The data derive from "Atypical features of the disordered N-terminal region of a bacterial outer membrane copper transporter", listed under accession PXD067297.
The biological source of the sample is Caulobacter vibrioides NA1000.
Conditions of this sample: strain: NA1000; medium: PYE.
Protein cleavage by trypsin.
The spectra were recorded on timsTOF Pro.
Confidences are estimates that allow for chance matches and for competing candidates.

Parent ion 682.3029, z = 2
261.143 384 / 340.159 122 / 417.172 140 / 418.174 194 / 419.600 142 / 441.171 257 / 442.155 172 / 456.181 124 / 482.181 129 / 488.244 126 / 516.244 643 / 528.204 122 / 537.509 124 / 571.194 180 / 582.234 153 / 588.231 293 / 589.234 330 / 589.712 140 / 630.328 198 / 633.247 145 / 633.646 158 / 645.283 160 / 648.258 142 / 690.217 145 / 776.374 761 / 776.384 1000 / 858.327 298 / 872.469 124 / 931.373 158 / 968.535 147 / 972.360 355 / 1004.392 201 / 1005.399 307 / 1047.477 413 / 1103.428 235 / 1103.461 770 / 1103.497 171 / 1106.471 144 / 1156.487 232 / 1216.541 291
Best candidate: EGSNAEPGDFVIE, more likely than not
Measured neutral mass: 1362.591 Da
Peak labels: y7 (776.384), b11 (1103.461), int(PGDFV) (516.244), y2 (261.143), b6 (588.231), b12 (1216.541), b5-H2O (441.171), b10 (1004.392), b6-NH3 (571.194), b5-NH3 (442.155)